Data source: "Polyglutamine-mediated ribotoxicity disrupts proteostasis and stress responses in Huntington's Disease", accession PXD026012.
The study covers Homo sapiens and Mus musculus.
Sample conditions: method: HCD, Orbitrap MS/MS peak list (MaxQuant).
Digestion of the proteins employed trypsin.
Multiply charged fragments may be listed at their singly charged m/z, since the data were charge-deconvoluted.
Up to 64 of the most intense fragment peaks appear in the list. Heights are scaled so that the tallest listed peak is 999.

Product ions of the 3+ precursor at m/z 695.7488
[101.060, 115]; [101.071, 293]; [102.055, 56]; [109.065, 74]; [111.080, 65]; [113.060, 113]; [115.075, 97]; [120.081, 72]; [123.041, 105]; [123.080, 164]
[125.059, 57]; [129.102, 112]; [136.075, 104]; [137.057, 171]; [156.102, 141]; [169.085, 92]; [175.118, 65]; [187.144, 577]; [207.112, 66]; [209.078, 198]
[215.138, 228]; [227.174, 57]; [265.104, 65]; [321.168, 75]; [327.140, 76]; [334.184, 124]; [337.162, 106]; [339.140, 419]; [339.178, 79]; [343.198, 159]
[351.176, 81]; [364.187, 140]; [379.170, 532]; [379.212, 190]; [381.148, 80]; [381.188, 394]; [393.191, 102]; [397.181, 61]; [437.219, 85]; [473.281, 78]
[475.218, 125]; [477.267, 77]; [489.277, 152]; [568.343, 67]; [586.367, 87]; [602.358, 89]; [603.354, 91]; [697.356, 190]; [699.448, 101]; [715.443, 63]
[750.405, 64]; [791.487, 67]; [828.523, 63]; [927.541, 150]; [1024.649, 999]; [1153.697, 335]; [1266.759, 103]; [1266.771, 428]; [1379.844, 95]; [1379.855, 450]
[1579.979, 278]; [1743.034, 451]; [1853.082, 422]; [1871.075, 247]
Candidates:
#1 TLQYK[Lactyl]LLEPVLLLGKER, 75%
Observed mass: 2084.225 Da
Peaks accounted for:
imm Q: 101.071
imm E: 102.055
imm Y: 136.075
y1+: 175.118
a2+: 187.144
b2+: 215.138
internal LL: 227.174
b3+: 343.198
internal YK[Lactyl]: 364.187
internal YK[Lactyl]L: 477.267
y4+: 489.277
y10-H2O++: 568.343
y5+: 602.358
y6+: 715.443
y7+: 828.523
y15-NH3++: 927.541
y9+: 1024.649
y10+: 1153.697
y11+: 1266.771
y12+: 1379.855
y13+: 1579.979
y14+: 1743.034
y15-H2O+: 1853.082
y15+: 1871.075